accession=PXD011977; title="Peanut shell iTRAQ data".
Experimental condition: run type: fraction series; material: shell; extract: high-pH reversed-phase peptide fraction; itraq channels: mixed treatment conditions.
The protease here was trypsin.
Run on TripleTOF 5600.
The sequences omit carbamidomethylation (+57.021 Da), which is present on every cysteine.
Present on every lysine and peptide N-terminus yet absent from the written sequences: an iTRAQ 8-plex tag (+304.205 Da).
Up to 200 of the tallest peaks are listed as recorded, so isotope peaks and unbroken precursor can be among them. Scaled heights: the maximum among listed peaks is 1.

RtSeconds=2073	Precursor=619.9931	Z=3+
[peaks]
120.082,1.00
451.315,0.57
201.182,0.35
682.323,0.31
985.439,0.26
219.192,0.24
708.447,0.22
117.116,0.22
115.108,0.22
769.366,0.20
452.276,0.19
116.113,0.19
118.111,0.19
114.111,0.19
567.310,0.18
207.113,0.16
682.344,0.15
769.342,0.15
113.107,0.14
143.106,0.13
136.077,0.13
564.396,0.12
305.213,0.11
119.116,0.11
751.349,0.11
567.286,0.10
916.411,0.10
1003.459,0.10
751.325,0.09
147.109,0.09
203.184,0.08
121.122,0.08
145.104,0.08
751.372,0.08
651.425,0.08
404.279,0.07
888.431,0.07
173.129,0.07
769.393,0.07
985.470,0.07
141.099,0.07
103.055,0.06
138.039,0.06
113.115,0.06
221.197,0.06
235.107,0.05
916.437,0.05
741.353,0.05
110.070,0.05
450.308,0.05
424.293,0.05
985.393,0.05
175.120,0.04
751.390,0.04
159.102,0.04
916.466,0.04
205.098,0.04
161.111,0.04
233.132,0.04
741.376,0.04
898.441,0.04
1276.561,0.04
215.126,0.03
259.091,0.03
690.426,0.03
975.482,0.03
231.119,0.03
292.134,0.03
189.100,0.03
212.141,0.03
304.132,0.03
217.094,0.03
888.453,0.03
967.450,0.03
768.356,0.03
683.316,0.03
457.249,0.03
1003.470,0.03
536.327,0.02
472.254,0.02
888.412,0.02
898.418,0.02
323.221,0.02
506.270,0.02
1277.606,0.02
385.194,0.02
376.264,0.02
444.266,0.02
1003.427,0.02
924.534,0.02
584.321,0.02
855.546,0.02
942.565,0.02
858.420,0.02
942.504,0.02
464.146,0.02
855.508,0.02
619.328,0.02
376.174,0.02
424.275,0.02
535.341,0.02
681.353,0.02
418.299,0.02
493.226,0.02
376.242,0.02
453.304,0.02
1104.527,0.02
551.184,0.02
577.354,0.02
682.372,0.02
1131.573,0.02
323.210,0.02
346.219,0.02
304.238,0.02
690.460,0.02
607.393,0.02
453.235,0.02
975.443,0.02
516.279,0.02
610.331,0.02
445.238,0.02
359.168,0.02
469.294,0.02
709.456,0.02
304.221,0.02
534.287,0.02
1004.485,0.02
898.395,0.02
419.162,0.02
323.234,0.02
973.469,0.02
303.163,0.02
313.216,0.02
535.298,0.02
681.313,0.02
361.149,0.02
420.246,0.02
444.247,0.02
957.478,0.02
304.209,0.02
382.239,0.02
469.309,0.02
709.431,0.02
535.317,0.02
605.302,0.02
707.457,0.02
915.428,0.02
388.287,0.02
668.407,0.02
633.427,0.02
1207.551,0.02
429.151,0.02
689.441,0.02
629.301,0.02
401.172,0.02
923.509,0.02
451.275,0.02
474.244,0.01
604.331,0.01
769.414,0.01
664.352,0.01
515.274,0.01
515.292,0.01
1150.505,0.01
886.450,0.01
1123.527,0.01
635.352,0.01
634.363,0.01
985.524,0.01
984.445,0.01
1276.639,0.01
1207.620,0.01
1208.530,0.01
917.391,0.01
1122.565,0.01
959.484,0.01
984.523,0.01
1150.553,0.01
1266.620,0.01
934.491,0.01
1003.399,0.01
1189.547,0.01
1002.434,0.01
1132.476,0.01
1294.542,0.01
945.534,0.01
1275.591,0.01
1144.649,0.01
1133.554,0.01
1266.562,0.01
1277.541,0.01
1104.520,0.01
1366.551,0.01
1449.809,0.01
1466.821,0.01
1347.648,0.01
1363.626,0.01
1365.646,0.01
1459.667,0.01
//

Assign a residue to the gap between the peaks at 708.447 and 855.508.
The match is phenylalanine (F): gap 147.061, residue mass 147.068.

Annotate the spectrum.
reporter ion (113.107); reporter ion (113.115); reporter ion (114.111); reporter ion (115.108); reporter ion (116.113); reporter ion (117.116); reporter ion (118.111); reporter ion (119.116); reporter ion (121.122); tag ion (305.213); y4-NH3++ (346.219); a1 (424.293); y1 (451.315); b1 (452.276); y2 (564.396); b2 (567.310); y3-H2O (633.427); y3 (651.425); b3 (682.344); y4 (708.447); y4 isotope (709.456); b4-H2O (751.349); b4 (769.366); y5 (855.508); a5 (888.431); b5-H2O (898.418); b5 (916.437); y6-H2O (924.534); y6 (942.565); b6-H2O (985.470); b6 (1003.470); b7 (1150.553); b8-H2O (1189.547); b8 (1207.551); b9-H2O (1276.561)

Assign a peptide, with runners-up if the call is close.
- FDDSFSFGSIK (confidence 0.99)

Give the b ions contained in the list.
b1, b2, b3, b4, b5, b6, b7 and b8.